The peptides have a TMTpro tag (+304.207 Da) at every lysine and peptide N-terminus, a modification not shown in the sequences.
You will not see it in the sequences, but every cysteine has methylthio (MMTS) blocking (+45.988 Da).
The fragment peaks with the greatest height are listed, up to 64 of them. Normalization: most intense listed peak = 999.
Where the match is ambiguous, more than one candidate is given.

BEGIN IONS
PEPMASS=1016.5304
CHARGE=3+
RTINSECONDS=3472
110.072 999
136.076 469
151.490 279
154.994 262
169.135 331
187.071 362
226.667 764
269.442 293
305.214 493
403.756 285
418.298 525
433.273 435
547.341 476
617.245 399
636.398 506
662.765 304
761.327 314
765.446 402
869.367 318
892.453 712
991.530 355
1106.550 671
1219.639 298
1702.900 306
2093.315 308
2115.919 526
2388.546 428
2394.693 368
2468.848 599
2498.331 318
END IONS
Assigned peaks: y3 636.398, y4 765.446, b1 418.298, b2 547.341, b5 892.453, b6 991.530, b7 1106.550, b8 1219.639, Imm-H 110.072, cleaved tag 305.214
Top candidate: LESEEVDLNAGLHGNWTLENAK
Estimated confidence: 90%
PTMs: only the fixed ones | Calculated monoisotopic mass: 3046.5857 Da | Error: -5.3 ppm | Cleavages seen: 8 of 21 | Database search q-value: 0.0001 | Organism: Homo sapiens | Termini: one end was not made by the enzyme | Residues the ladder does not order: S3-E5, N9-L18, N20-K22

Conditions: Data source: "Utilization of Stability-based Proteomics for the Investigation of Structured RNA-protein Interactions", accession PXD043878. Sample from Homo sapiens. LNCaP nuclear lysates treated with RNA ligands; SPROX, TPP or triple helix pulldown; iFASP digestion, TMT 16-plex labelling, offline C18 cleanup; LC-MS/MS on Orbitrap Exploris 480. Protein cleavage by trypsin. Instrument = Orbitrap Exploris 480; fragmentation = HCD.